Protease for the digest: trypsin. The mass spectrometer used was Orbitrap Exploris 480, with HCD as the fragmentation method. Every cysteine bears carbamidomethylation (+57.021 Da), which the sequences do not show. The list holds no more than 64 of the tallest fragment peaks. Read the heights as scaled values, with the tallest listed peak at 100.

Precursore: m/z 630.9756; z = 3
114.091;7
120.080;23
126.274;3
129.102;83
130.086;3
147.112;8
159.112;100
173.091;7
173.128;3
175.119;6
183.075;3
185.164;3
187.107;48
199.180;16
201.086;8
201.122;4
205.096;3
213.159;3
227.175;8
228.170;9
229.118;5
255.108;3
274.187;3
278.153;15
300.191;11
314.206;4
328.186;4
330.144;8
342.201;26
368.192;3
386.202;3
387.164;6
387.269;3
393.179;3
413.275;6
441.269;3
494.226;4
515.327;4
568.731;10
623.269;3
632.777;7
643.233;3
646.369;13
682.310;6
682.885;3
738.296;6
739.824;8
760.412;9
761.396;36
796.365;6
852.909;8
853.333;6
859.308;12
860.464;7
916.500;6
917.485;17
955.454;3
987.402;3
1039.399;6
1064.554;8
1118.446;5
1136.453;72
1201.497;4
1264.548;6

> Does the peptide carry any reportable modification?
Negative.

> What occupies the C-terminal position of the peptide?
K (lysine).

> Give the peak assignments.
y1-H2O+ = 129.102, y1-NH3+ = 130.086, y1+ = 147.112, a2+ = 159.112, VL-CO internal = 185.164, b2+ = 187.107, LL-CO internal = 199.180, LD-CO internal = 201.122, VL internal = 213.159, LL internal = 227.175, VK internal = 228.170, LD internal = 229.118, y2+ = 278.153, b3+ = 300.191, LDV internal = 328.186, LLD internal = 342.201, y3+ = 393.179, b4+ = 413.275, VLLD internal = 441.269, y4+ = 494.226, y9++ = 568.731, y5+ = 623.269, y10++ = 632.777, PWDDE internal = 643.233, y11++ = 682.310, y6+ = 738.296, y12++ = 739.824, y13++ = 796.365, y14++ = 852.909, y8+ = 1039.399, y9-H2O+ = 1118.446, y9+ = 1136.453, y10+ = 1264.548

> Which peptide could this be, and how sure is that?
1) SVLLDVKPWDDETDMK 99%

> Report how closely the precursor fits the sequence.
The calculated m/z comes out at 630.9766, for an error of -1.6 ppm.

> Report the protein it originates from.
Translation elongation factor EF1B beta/delta subunit guanine nucleotide exchange domain-containing protein (HID58_089289, A0ABQ7Y135, Brassica napus), residues 872 to 887; number of other genes with the same peptide: 12.

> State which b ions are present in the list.
b2, b3 and b4.

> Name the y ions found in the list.
y1, y2, y3, y4, y5, y6, y8, y9, y10, y11, y12, y13 and y14.